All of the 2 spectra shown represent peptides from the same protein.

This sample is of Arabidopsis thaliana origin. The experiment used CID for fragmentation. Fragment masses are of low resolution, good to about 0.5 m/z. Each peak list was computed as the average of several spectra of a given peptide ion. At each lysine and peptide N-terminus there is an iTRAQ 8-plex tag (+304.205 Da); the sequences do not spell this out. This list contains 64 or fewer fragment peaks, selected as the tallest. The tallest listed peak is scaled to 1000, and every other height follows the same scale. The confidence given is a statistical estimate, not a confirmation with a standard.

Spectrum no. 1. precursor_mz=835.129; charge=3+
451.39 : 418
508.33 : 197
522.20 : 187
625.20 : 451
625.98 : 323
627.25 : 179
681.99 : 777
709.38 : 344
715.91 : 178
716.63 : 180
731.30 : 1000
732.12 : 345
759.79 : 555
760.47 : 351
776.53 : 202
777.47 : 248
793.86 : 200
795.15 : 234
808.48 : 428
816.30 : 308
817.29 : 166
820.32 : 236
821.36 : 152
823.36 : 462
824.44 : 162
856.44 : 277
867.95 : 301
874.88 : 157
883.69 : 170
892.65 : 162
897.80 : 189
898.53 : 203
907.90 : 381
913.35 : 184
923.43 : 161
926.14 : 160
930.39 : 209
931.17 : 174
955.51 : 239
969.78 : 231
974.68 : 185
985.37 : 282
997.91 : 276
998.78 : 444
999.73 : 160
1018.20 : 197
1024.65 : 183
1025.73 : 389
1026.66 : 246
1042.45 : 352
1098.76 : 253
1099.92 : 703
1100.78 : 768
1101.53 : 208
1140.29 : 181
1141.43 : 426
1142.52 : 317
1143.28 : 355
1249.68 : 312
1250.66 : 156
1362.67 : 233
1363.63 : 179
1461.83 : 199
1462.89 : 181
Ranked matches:
1) IDEPFLMVIVGEFNSGK	99%
What each peak is: y(1) = 451.39 | y(2) = 508.33 | y(4) = 709.38 | y(5) = 856.44 | y(6) = 985.37 | y(7) = 1042.45 | y(8) = 1141.43 | b(8) = 1249.68 | b(8)²⁺ = 625.20 | b(9) = 1362.67 | b(9)²⁺ = 681.99 | b(10) = 1461.83 | b(10)²⁺ = 731.30 | b(11)²⁺ = 759.79 | b(14)²⁺ = 955.51 | b(15)²⁺ = 998.78 | b(16)-H2O²⁺ = 1018.20 | y(8) M+1 = 1142.52 | b(8) M+1 = 1250.66 | b(9) M+1 = 1363.63 | b(10) M+1 = 1462.89

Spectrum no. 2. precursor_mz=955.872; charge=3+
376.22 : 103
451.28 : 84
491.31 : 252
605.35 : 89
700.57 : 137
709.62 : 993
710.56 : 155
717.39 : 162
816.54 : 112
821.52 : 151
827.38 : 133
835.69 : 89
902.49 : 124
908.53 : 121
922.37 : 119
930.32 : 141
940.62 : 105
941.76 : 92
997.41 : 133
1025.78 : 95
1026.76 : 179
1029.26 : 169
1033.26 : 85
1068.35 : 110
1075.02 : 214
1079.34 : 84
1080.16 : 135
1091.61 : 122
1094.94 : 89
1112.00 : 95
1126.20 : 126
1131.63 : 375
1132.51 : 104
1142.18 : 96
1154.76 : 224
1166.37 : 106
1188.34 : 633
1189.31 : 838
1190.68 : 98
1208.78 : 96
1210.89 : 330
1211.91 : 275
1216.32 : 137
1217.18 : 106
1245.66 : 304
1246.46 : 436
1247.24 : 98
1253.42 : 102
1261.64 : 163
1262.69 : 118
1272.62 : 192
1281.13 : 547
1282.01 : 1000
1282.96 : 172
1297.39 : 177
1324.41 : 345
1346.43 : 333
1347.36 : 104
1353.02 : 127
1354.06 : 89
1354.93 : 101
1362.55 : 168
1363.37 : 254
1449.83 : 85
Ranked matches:
1) ADLLVFVLSADRPLTESEVAFLR	99%
What each peak is: y(5) = 605.35 | y(7) = 821.52 | y(11) = 1261.64 | y(12)²⁺ = 709.62 | y(16)²⁺ = 902.49 | y(18)²⁺ = 1025.78 | y(19)²⁺ = 1075.02 | y(21)²⁺ = 1188.34 | y(22)²⁺ = 1245.66 | b(1) = 376.22 | b(2) = 491.31 | b(5) = 816.54 | b(14)²⁺ = 908.53 | b(20)²⁺ = 1216.32 | b(22)²⁺ = 1346.43 | b(21)-H2O²⁺ or b(21)-NH3²⁺ = 1281.13

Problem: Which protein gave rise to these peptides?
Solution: Probable transmembrane GTPase FZO-like, chloroplastic (FZL, Q1KPV0).

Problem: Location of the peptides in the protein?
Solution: IDEPFLMVIVGEFNSGK (346-362), ADLLVFVLSADRPLTESEVAFLR (448-470).

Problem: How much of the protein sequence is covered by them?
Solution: 40 of the 912 residues, or 4%.